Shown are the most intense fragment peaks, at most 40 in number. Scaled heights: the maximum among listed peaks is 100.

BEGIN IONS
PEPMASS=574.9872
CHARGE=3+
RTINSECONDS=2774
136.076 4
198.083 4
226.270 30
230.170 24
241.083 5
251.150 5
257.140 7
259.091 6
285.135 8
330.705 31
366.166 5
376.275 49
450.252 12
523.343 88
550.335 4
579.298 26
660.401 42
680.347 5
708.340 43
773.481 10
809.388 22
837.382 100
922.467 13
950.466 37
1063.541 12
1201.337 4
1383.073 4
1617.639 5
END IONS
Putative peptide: [+229.1629]-GYEEEIIHFK[+229.1629]
Confidence in the match: 99%
PTMs: a TMT 6/10/11-plex tag on the N-terminus and a TMT 6/10/11-plex tag on K10
Precursor mass error: +0.2 ppm
Explained intensity: 91%
From protein: DNA repair protein RAD50 (RAD50, Q92878)
Peak labels:
- 837.382: b5
- 523.343: y2
- 376.275: y1
- 708.340: b4
- 660.401: y3
- 950.466: b6
- 330.705: y3²⁺
- 579.298: b3
- 230.170: intact tag
- 809.388: a5
- 922.467: a6
- 1063.541: b7
- 450.252: b2
- 773.481: y4
- 285.135: int HF
- 257.140: int HF-CO
- 259.091: int EE
- 251.150: int IH
- 241.083: int EE-H2O
- 680.347: a4
- 136.076: immonium Y

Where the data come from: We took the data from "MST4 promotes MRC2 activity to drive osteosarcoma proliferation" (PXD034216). Sample: Homo sapiens. Experimental condition: strain: SaOS-2; material: osteosarcoma cells; tmt mix: MST4 overexpression and empty vector control, three replicates each. The digest was prepared with trypsin. Peptides were fragmented with HCD and the spectra were recorded on Orbitrap Fusion.